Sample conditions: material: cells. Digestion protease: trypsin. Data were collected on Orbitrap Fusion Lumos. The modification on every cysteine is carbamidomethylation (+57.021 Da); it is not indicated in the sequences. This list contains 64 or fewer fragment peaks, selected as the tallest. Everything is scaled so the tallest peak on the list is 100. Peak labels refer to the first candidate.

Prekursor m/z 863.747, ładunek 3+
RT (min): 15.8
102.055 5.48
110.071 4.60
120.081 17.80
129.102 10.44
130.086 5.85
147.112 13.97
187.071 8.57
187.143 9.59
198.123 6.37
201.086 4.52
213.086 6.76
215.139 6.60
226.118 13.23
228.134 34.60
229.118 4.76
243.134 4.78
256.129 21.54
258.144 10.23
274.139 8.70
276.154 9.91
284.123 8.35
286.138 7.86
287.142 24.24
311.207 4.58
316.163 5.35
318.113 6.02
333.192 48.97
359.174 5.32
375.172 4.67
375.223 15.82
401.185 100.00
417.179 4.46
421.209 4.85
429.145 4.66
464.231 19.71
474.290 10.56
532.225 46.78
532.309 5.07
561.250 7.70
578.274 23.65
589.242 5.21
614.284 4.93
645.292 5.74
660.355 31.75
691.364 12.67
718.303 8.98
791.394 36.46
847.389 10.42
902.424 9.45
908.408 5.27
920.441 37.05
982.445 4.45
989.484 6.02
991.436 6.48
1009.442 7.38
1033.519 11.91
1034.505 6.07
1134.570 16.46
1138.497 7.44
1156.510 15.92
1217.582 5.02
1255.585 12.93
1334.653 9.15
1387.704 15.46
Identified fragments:
Imm-E	102.06
Imm-F	120.08
y1-H2O	129.10
y1-NH3	130.09
y1	147.11
b3-H2O	256.13
y2-H2O	258.14
b3	274.14
y2	276.15
int(GEV)	286.14
int(EMG)	318.11
y3	375.22
int(MGEV)	417.18
b4	421.21
y4	474.29
y6	660.36
y7	791.39
y8-H2O	902.42
b8	908.41
y8	920.44
b9-H2O	991.44
b9	1009.44
y9	1033.52
y10	1134.57
b10-H2O	1138.50
b10	1156.51
b11	1255.59
y12	1334.65
Likeliest peptide: SSVFDEDKTFVAETLEMGEVVEK, 99%
Formula: C113H177N25O42S
Intensity explained: 42%
Bond coverage: 15 of 22
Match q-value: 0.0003
Measured neutral mass: 2588.219 Da